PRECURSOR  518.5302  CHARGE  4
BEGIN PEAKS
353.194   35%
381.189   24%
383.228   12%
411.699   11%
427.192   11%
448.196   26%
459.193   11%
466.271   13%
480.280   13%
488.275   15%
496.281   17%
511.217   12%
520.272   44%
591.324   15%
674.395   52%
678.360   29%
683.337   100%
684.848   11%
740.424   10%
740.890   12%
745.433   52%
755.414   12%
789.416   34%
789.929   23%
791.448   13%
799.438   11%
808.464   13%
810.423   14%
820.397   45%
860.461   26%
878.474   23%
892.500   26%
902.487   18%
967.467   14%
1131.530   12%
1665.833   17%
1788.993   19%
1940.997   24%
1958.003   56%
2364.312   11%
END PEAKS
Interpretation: IGVSHPLSISIFHYGTSQK
Estimated confidence: 0.95
PTMs: none; Calculated mass: 2070.0898 Da; Mass error: +0.9 ppm; Share of listed intensity explained: 45%; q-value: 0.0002; Taxon: Mus musculus; Measured neutral mass: 2070.092 Da; Specificity: one end was not made by the enzyme; Residues whose order the peaks leave open: G2-H5, L7-S8, I9-S10, G15-K19
Ion assignments: {"y5": 520.272, "y6": 683.337, "y7": 820.397, "y8": 967.467, "y13++": 740.890, "y14++": 789.416, "y18": 1958.003, "b6": 591.324, "b8": 791.448, "b10++": 496.281, "y18-NH3": 1940.997, "int GVSH": 381.189, "int FHY": 448.196}

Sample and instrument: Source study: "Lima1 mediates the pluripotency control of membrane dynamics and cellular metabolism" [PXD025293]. Sample organism: Mus musculus. Recorded for this sample: treatment: proximity-dependent biotinylation of Lima1 interactors; extract: anti-biotin antibody enrichment of biotinylated peptides. The proteins underwent trypsin digestion. Instrument for these spectra: timsTOF Pro. Multiply charged fragments may be listed at their singly charged m/z, since the data were charge-deconvoluted.